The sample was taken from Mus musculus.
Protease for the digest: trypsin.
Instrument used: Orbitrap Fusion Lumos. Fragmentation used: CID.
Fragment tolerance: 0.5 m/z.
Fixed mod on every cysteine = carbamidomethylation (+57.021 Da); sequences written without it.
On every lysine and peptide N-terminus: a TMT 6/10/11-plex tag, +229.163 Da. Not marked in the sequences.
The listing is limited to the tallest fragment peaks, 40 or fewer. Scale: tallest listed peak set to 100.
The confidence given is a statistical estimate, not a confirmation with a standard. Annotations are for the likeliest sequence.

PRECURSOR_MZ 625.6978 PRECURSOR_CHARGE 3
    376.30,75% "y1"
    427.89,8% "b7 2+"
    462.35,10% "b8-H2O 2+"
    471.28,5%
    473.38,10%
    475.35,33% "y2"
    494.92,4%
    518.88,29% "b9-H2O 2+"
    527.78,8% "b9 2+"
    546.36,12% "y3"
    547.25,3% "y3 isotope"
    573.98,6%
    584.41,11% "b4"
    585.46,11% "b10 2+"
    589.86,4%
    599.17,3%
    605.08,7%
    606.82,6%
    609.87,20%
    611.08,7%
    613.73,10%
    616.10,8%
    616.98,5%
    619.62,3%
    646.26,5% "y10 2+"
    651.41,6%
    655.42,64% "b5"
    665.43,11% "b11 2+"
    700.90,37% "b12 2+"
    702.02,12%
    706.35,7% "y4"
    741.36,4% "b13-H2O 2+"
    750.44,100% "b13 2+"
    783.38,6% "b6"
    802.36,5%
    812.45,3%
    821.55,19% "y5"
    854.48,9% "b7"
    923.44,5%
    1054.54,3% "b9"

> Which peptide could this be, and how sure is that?
ALGIAQASLDCAVK 99%

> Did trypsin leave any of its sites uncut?
Zero missed sites.

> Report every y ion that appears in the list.
y1, y2, y3, y4, y5 and y10.